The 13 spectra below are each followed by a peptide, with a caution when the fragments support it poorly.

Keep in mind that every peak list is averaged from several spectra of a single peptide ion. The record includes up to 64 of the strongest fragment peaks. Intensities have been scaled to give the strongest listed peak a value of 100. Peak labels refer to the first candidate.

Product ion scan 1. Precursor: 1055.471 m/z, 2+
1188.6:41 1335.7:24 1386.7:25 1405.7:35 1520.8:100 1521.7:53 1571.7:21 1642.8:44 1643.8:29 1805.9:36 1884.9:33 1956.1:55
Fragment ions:
1520.8	b11
1521.7	b11 isotope
1642.8	y15
1405.7	b10
1643.8	y15 isotope
1571.7	y14
First choice: (itraq8)-YAADEDAFFADYAEAH (90%)
Chemical formula: C89[13C]7H128N21[15N]O32
Backbone bonds with an ion: 4 of 15
Protein: L-ascorbate peroxidase 1, cytosolic (APX1, Q05431)

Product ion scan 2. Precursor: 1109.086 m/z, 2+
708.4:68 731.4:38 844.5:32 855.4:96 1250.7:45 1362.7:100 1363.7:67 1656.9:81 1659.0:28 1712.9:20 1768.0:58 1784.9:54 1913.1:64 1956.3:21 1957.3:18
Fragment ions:
1362.7	y12
855.4	b4
1656.9	y14
708.4	b3
1363.7	y12 isotope
1784.9	y15
731.4	y6
844.5	y7
1956.3	b14
1712.9	b12-NH3
1957.3	b14 isotope
First choice: (itraq8)-QQFFLC(cam)SASLQDIISR (90%)
Chemical formula: C91[13C]7H157N26[15N]O29S
Backbone bonds with an ion: 7 of 15
Protein: Alpha-glucan phosphorylase 2, cytosolic (PHS2, Q9SD76)

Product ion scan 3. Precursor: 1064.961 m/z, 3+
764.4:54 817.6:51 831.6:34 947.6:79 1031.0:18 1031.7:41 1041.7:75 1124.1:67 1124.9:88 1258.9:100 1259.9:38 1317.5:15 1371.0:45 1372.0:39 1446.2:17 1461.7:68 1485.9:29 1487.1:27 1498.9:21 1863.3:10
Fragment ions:
1041.7	b7-H2O
1461.7	b21 2+
1124.1	y17 2+
817.6	y4
1371.0	y9
1372.0	y9 isotope
831.6	b5
1485.9	y10
First choice: (itraq8)-GEIVQDLPPPFPLDLPMVLIK(itraq8)PR (90%)
Chemical formula: C136[13C]14H246N34[15N]2O37S
Backbone bonds with an ion: 6 of 22
Protein: 4-diphosphocytidyl-2-C-methyl-D-erythritol kinase, chloroplastic (ISPE, O81014)

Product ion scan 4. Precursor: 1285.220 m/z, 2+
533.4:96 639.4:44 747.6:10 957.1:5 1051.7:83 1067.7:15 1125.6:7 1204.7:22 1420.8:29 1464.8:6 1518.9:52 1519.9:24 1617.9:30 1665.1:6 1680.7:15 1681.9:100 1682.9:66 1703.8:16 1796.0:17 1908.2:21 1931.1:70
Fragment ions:
1681.9	y12
533.4	b2
1051.7	b6
1931.1	b14
1682.9	y12 isotope
1518.9	y11
639.4	y3
1519.9	y11 isotope
1908.2	y14
1703.8	b12
1067.7	y16-H2O 2+
747.6	a4
1665.1	y12-NH3
957.1	b14-H2O 2+
First choice: (itraq8)-LDELIYVESHLSNLSTK(itraq8) (90%)
Chemical formula: C101[13C]14H189N27[15N]2O36
Backbone bonds with an ion: 6 of 16
Protein: Phosphoribulokinase, chloroplastic (At1g32060, P25697)

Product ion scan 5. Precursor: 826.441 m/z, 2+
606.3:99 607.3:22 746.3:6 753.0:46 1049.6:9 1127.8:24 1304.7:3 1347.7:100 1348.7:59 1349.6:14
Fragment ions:
606.3	b2
753.0	b10 2+
607.3	b2 isotope
1049.6	b7
746.3	b4-H2O
First choice: (itraq8)-WDSALATWLRE (90%)
Chemical formula: C69[13C]7H114N19[15N]O21
Backbone bonds with an ion: 3 of 10
Protein: Nucleoside diphosphate kinase II, chloroplastic (NDPK2, O64903)

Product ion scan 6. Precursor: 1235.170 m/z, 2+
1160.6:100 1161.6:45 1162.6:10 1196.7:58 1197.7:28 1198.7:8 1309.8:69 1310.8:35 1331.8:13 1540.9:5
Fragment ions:
1160.6	b8
1309.8	y9
1196.7	y8
1161.6	b8 isotope
1310.8	y9 isotope
1197.7	y8 isotope
1540.9	b12
First choice: (itraq8)-NGVEEVLDLGPLSDFEK(itraq8) (60%)

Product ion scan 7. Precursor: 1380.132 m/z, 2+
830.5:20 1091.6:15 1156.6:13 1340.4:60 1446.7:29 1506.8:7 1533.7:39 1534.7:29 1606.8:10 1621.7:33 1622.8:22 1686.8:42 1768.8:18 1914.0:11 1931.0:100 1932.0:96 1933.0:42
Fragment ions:
1931.0	y16
1932.0	y16 isotope
1533.7	y13
1534.7	y13 isotope
1446.7	y12
1914.0	y16-NH3
First choice: (itraq8)-M(ox)VYDYYASGAEDQWTLQENR (60%)

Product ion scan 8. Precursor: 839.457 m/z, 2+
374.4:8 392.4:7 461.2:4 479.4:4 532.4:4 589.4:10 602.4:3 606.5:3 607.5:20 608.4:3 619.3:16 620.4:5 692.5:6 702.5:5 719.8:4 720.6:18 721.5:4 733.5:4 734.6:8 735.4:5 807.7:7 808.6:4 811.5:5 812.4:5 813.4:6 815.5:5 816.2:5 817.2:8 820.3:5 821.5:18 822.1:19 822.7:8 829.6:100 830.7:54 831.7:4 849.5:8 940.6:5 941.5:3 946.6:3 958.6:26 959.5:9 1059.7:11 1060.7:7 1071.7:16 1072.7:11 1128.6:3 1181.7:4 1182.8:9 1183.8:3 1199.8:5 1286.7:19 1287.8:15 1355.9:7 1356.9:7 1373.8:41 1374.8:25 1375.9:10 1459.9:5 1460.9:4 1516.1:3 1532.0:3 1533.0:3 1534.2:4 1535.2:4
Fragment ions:
829.6	y7
958.6	y8
607.5	b3
1286.7	y11
821.5	a5
720.6	b4
1071.7	y9
619.3	y5
1287.8	y11 isotope
1059.7	b7
1072.7	y9 isotope
589.4	b3-H2O
1375.9	b10
959.5	y8 isotope
849.5	b5
392.4	b1
1060.7	b7 isotope
692.5	a4
812.4	y7-NH3
811.5	y7-H2O
620.4	y5 isotope
702.5	b4-H2O
940.6	y8-H2O
1199.8	y10
532.4	y4
1181.7	y10-H2O
721.5	b4 isotope
479.4	b2
608.4	b3 isotope
602.4	y5-NH3
1128.6	b8-H2O
946.6	b6
First choice: (itraq8)-SSQIEPISTQQR (99%)
Chemical formula: C63[13C]7H120N21[15N]O25
Backbone bonds with an ion: 9 of 11
Protein: Protein ABCI7, chloroplastic (ABCI7, Q9LQK7)

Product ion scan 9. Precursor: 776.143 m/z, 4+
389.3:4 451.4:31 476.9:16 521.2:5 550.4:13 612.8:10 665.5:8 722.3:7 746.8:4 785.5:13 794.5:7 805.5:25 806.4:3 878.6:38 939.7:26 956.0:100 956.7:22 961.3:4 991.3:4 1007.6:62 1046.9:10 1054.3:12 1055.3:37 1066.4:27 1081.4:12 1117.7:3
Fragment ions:
1007.6	b15-H2O 2+
878.6	b13 2+
451.4	y1
1066.4	b6 or y17-H2O 2+
939.7	y13 2+
805.5	b3
476.9	b4 2+
785.5	b11-H2O 2+
550.4	y2
612.8	b8 2+
1046.9	y16 2+
665.5	y3
806.4	b3 isotope
First choice: (itraq8)-QWWFGGGTDFTPAYIFEEDVK(itraq8) (90%)
Chemical formula: C134[13C]14H205N31[15N]2O40
Backbone bonds with an ion: 8 of 20

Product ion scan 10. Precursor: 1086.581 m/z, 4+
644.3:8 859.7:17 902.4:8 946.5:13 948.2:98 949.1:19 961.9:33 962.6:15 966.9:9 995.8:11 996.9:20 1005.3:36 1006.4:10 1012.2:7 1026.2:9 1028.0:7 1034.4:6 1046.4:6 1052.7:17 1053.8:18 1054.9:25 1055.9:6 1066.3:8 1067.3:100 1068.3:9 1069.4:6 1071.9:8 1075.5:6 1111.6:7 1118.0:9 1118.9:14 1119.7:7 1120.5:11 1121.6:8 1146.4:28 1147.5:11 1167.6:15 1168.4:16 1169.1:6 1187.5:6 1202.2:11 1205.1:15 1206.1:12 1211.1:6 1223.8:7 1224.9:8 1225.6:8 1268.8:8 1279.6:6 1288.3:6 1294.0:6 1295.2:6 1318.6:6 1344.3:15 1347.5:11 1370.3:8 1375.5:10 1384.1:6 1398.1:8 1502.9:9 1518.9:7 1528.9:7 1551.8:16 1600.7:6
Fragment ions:
948.2	y14 2+
859.7	b6
1052.7	b18 2+
1167.6	b20 2+
946.5	b7
1120.5	y17 2+
1118.0	b19 2+
1225.6	b21 2+
1223.8	y31 3+
1111.6	y17-H2O 2+
First choice: (itraq8)-VASIALSPNVSAQIFMGLMVN(deam)PPK(itraq8)PGDISYDQFAR (40%) / (itraq8)-VASIALSPNVSAQ(deam)IFMGLMVNPPK(itraq8)PGDISYDQFAR (25%) / (itraq8)-VASIALSPN(deam)VSAQIFMGLMVNPPK(itraq8)PGDISYDQFAR (15%) / (itraq8)-VASIALSPNVSAQIFMGLMVNPPK(itraq8)PGDISYDQ(deam)FAR (10%)
The fragments leave the site open.
Protein: Glutamate--glyoxylate aminotransferase 1 (GGAT1, Q9LR30)

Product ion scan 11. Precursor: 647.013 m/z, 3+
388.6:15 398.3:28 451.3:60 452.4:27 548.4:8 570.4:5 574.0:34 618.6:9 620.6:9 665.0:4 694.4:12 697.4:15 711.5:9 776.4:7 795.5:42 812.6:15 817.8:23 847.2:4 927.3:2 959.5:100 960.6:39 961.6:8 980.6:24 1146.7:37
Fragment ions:
959.5	b6
451.3	y1
960.6	b6 isotope
980.6	y5
812.6	b5
697.4	y3
694.4	b4-NH3
711.5	b4
776.4	y4-H2O
First choice: (itraq8)-FSATTFWPDMK(itraq8) (99%)
Chemical formula: C77[13C]14H135N19[15N]2O23S
Backbone bonds with an ion: 5 of 10
Protein: Oxalate--CoA ligase (AAE3, Q9SMT7)

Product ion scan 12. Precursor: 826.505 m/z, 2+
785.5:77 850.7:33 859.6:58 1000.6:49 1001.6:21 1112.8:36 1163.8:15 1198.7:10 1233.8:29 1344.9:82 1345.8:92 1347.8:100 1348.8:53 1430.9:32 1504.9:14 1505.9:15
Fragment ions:
785.5	b5-H2O
1233.8	y9
First choice: (itraq8)-NAVTIPVMAK(itraq8) (60%)

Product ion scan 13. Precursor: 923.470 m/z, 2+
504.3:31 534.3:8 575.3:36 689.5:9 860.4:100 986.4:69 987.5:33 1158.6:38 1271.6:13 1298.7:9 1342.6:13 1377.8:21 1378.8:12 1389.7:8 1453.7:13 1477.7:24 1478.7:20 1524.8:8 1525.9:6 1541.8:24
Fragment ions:
860.4	b6
986.4	y8
1158.6	y10
575.3	b3
987.5	y8 isotope
504.3	b2
1377.8	b11
1453.7	y13-NH3
1271.6	y11
1342.6	y12
1378.8	b11 isotope
1524.8	b12
1525.9	b12 isotope
First choice: (itraq8)-AQALGDTSSLEFM(ox)R (90%)
Chemical formula: C71[13C]7H128N21[15N]O27S
Backbone bonds with an ion: 6 of 13
Protein: Heat shock protein 90-5, chloroplastic (HSP90-5, Q9SIF2)

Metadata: Sample species: Arabidopsis thaliana. Which fragmentation method? CID. Expect fragment mass errors of up to 0.5 m/z.